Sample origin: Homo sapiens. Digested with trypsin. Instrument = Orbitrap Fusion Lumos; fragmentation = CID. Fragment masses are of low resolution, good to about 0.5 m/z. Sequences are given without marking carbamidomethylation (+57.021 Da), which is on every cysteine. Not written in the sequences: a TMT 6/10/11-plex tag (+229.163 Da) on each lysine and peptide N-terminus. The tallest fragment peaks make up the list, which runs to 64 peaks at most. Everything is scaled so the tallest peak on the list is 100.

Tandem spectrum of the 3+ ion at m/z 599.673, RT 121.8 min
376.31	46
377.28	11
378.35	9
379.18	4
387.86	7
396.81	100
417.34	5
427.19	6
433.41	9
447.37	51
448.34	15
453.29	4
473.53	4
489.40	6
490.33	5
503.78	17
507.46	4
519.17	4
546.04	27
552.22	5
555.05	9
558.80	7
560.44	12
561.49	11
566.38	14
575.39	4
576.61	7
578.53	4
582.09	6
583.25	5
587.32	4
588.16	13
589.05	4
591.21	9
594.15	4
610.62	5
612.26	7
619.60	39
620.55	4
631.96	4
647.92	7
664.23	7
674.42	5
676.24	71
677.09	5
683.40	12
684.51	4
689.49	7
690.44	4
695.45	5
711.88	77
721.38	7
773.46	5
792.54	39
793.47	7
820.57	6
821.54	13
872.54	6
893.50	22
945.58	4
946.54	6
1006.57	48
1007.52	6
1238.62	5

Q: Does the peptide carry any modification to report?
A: No.

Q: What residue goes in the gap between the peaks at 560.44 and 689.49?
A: The peaks are 129.05 apart, matching glutamate (E) with residue mass 129.04.

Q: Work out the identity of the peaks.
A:
376.31  y1 +K
447.37  y2 +A
560.44  y3 +I
689.49  y4 +E
1238.62  y9
773.46  b5
945.58  b7 +AT
555.05  b8++ +Y
619.60  b9++ +E
676.24  b10++ +I
503.78  y7-H2O++
546.04  b8-H2O++
377.28  y1 iso1
448.34  y2 iso1
690.44  y4 iso1

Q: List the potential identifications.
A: TLDVDATYEIAK
Estimated probability: 0.99

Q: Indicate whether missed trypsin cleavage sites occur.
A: No, none.

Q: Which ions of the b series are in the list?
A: b5, b7, b8, b9 and b10.